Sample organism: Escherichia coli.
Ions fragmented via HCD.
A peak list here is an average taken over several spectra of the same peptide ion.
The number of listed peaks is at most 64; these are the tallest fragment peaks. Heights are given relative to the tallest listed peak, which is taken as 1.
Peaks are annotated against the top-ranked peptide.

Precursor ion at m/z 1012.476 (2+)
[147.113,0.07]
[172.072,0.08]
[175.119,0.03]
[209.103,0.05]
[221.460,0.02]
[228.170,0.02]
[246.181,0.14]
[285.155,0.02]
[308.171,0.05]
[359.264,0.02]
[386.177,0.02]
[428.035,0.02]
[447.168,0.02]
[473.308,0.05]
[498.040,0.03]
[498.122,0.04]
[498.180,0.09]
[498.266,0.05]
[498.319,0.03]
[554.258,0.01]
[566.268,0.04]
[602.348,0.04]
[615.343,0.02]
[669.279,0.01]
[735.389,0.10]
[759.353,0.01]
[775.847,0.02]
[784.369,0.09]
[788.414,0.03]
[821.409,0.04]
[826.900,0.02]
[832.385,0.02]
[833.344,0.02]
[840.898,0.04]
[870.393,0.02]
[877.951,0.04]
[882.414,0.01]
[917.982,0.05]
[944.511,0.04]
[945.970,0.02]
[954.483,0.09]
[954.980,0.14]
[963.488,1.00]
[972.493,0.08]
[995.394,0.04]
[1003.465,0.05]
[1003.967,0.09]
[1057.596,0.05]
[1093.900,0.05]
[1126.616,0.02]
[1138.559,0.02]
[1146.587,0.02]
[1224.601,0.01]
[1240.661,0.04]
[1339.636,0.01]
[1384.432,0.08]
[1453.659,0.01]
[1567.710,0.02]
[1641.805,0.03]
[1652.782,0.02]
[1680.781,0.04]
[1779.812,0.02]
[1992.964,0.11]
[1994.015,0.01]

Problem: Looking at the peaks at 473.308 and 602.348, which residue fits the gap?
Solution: Here the gap is 129.040, a match for glutamate (E) with its residue mass of 129.043.

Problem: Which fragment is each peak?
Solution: y1 +K = 147.113, y2 +V = 246.181, y3 +I = 359.264, y4 +N = 473.308, y5 +E = 602.348, y7 +GE = 788.414, y8 +R = 944.511, y9 +I = 1057.596, y10 +S[Phospho] = 1224.601, y13^2 +TQN = 784.369, y15^2 +GD = 870.393, b2 +GN = 172.072, b3 +I = 285.155, b15^2 = 833.344, y2-H2O = 228.170, y10-H3PO4 = 1126.616, y11-H3PO4 = 1240.661, y13-H3PO4^2 = 735.389, y13-NH3^2 = 775.847, y15-H3PO4 = 1641.805, y15-H3PO4^2 = 821.409, y16-H3PO4^2 = 877.951, b7-NH3 = 669.279, b11-H3PO4 = 1138.559, b14-H3PO4 = 1453.659, b16-H3PO4 = 1680.781, b16-H3PO4^2 = 840.898, precursor-H3PO4^2 = 963.488, precursor-H2O^2 = 1003.465, precursor-NH3^2 = 1003.967

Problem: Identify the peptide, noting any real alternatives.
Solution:
  GNIGDTQNS[Phospho]IRGEENIVK [near certain]

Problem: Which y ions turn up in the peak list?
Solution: y1, y2, y3, y4, y5, y7, y8, y9, y10, y13 and y15.

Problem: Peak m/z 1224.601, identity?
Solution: At m/z 1224.601 the ion is y10, which denotes the last 10 residues (SIRGEENIVK), charge 1+.

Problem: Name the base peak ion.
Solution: Identity of m/z 963.488: precursor-H3PO4^2 - the whole peptide after loss of phosphoric acid.

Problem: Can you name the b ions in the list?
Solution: b2, b3 and b15.